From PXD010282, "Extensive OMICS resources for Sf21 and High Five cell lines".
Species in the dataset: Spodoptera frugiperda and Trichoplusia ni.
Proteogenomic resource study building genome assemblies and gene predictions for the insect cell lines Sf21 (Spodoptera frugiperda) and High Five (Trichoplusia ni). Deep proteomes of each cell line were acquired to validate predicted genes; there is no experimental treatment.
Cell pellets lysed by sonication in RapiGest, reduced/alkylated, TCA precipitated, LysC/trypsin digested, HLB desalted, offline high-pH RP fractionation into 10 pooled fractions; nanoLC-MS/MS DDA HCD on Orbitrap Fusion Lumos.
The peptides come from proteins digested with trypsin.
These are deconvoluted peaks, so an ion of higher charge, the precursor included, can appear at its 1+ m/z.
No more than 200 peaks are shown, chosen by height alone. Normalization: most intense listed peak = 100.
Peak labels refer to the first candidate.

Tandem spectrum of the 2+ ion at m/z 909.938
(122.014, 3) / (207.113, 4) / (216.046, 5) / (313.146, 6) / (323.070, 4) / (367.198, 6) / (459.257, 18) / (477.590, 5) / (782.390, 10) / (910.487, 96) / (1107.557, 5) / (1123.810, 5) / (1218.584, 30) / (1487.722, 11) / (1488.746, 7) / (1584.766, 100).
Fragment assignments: 459.26: y4+, 1218.58: y11+, 1487.72: y14+, 1584.77: y15+, 207.11: a2+, 367.20: PPTA internal
Candidates, best first:
  SFPPTAPSTNQMTPTNK 0.90
Chemical formula: C78H123N21O27S | Calculated monoisotopic mass: 1817.8618 Da | Backbone bonds with an ion: 4 of 16 | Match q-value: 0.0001 | Protein: ubiquitinyl hydrolase 1 (LOC113501340, A0A7E5WC24) | Residues: 412-428 | Taxon: Trichoplusia ni